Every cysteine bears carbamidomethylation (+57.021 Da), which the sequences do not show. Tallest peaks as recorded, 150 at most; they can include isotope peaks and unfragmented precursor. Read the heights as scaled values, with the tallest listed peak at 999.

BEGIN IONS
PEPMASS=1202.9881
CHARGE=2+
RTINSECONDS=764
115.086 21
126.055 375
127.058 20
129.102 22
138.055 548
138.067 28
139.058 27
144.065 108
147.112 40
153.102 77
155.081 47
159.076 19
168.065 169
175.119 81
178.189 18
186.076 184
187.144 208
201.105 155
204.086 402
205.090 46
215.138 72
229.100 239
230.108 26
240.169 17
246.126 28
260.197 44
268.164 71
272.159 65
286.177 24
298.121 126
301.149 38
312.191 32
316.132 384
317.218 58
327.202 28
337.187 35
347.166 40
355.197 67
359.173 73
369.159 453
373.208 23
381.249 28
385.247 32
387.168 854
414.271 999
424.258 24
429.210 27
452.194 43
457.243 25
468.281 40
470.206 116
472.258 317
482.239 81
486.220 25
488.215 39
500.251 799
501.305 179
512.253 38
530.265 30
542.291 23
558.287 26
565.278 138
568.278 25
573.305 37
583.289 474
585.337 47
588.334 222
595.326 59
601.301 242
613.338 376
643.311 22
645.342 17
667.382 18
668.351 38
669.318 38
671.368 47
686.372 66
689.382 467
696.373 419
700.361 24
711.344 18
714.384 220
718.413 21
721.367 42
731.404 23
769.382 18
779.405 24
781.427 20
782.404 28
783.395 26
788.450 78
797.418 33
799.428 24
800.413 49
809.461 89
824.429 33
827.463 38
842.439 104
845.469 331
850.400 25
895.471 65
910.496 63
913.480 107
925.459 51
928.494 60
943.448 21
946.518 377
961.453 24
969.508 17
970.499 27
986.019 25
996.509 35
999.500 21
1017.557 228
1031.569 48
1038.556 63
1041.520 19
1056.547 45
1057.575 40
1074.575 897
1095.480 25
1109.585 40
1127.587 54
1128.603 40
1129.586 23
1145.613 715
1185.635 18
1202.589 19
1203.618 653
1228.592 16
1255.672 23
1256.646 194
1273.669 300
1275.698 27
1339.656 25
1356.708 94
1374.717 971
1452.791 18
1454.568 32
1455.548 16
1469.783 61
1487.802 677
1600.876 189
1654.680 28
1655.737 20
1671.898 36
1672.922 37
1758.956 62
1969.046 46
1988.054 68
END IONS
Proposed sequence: TGM(ox)DCGLSLDEDNMEFQVGDR
Chance of being right: 50%
Alternative assignments: TGMDCGLSLDEDNM(ox)EFQVGDR, 40%
Same sequence; the site is what is uncertain.
Precursor neutral mass: 2403.962 Da
Assignments under the best match: [(159.076, "b2"), (175.119, "y1"), (347.166, "y3"), (429.210, "y4-NH3"), (721.367, "y6"), (850.400, "y7"), (1095.480, "y9"), (1454.568, "y12"), (1654.680, "y14")]

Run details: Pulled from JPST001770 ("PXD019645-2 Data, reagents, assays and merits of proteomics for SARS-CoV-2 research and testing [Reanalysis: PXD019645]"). Cell line proteomes, deep-scale with peptide fractionation; LC-MS/MS on an Orbitrap Fusion Lumos; reanalysed with MaxQuant. The proteins were cleaved with trypsin. Instrument: Orbitrap Fusion Lumos.